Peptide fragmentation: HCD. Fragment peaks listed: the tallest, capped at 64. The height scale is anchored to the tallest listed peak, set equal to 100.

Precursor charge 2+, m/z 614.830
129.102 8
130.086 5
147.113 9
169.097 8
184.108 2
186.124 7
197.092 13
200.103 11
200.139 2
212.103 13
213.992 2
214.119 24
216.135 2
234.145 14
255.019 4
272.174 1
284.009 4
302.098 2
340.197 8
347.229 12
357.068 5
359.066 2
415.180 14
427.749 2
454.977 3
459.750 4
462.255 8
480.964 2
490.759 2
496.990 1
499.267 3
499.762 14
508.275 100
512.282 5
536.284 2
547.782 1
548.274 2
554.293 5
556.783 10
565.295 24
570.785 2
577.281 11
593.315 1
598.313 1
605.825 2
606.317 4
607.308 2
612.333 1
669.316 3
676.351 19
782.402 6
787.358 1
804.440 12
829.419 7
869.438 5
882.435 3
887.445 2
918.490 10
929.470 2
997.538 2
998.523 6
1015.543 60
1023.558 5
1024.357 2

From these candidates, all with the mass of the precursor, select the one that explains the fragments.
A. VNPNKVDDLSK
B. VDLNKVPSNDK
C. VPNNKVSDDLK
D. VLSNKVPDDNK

A: VNPNKVDDLSK. b and y ions matched in the spectrum: 14 for A, 2 for B, 7 for C and 3 for D.

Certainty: 0.99
Ion assignments:
y1-H2O	129.10
y1-NH3	130.09
y1	147.11
int. NP-CO	184.11
a2	186.12
b2-NH3	197.09
int. NP	212.10
b2	214.12
y2-H2O	216.14
y2	234.15
int. PNK	340.20
y3	347.23
y8++	459.75
y4	462.26
y9-H2O++	499.27
y9-NH3++	499.76
y9++	508.28
b5-NH3	536.28
int. PNKVD	554.29
y10-NH3++	556.78
y10++	565.30
y5	577.28
precursor-H2O++	605.83
precursor-NH3++	606.32
int. PNKVDD	669.32
y6	676.35
y7	804.44
b8	882.44
y8	918.49
y9-H2O	997.54
y9-NH3	998.52
y9	1015.54